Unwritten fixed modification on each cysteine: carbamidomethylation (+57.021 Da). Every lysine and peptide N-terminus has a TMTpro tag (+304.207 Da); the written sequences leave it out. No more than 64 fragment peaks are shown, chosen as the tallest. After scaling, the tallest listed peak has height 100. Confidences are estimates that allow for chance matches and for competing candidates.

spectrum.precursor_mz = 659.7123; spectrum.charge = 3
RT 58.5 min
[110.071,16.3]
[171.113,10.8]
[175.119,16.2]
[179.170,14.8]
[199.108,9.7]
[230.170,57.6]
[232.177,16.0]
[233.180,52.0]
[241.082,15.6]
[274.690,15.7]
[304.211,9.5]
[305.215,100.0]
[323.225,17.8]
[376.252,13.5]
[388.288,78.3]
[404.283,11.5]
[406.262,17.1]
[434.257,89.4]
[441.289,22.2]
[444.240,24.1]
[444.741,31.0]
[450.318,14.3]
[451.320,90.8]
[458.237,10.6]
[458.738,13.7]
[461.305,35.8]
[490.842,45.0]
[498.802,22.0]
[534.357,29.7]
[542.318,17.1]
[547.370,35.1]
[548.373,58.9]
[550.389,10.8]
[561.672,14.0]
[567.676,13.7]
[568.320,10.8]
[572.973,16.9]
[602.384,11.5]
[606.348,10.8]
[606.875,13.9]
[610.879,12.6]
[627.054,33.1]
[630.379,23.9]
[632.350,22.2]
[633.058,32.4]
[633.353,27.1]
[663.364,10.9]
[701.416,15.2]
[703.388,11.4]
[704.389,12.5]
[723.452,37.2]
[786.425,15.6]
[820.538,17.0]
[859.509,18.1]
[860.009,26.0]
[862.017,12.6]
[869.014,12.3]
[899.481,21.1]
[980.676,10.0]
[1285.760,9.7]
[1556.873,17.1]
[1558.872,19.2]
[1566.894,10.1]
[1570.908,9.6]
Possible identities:
#1 EPVAES[Phospho]PKK, 98%
Chemical formula: C67[13C]21H149N14[15N]6O27P
Calculated monoisotopic mass: 1976.1165 Da
Precursor error: -0.7 ppm
Intensity explained: 32%
Bonds covered: 5 of 8
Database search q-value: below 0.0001
Neutral mass: 1976.115 Da
Order not shown by the fragments: P2-V3, E5-S6, P7-K8
Peak annotations:
[110.071,16.3] = ?
[171.113,10.8] = ?
[175.119,16.2] = ?
[179.170,14.8] = ?
[199.108,9.7] = ?
[230.170,57.6] = ?
[232.177,16.0] = ?
[233.180,52.0] = ?
[241.082,15.6] = ?
[274.690,15.7] = ?
[304.211,9.5] = ?
[305.215,100.0] = whole tag
[323.225,17.8] = ?
[376.252,13.5] = ?
[388.288,78.3] = ?
[404.283,11.5] = ?
[406.262,17.1] = a1
[434.257,89.4] = b1
[441.289,22.2] = ?
[444.240,24.1] = ?
[444.741,31.0] = ?
[450.318,14.3] = ?
[451.320,90.8] = y1
[458.237,10.6] = ?
[458.738,13.7] = ?
[461.305,35.8] = ?
[490.842,45.0] = y3²⁺
[498.802,22.0] = ?
[534.357,29.7] = ?
[542.318,17.1] = ?
[547.370,35.1] = ?
[548.373,58.9] = ?
[550.389,10.8] = ?
[561.672,14.0] = ?
[567.676,13.7] = ?
[568.320,10.8] = ?
[572.973,16.9] = ?
[602.384,11.5] = a3
[606.348,10.8] = ?
[606.875,13.9] = ?
[610.879,12.6] = ?
[627.054,33.1] = precursor-H3PO4³⁺
[630.379,23.9] = b3
[632.350,22.2] = ?
[633.058,32.4] = ?
[633.353,27.1] = ?
[663.364,10.9] = ?
[701.416,15.2] = b4
[703.388,11.4] = ?
[704.389,12.5] = ?
[723.452,37.2] = y8-H3PO4²⁺
[786.425,15.6] = ?
[820.538,17.0] = ?
[859.509,18.1] = ?
[860.009,26.0] = ?
[862.017,12.6] = ?
[869.014,12.3] = ?
[899.481,21.1] = b6-H3PO4
[980.676,10.0] = y3
[1285.760,9.7] = ?
[1556.873,17.1] = ?
[1558.872,19.2] = ?
[1566.894,10.1] = ?
[1570.908,9.6] = ?

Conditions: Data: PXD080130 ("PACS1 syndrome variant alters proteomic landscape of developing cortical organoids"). The sample was obtained from Homo sapiens. Conditions of this sample: material: cortical organoids. Digestion protease: trypsin. The spectra come from Orbitrap Fusion Lumos, and fragmentation was by HCD.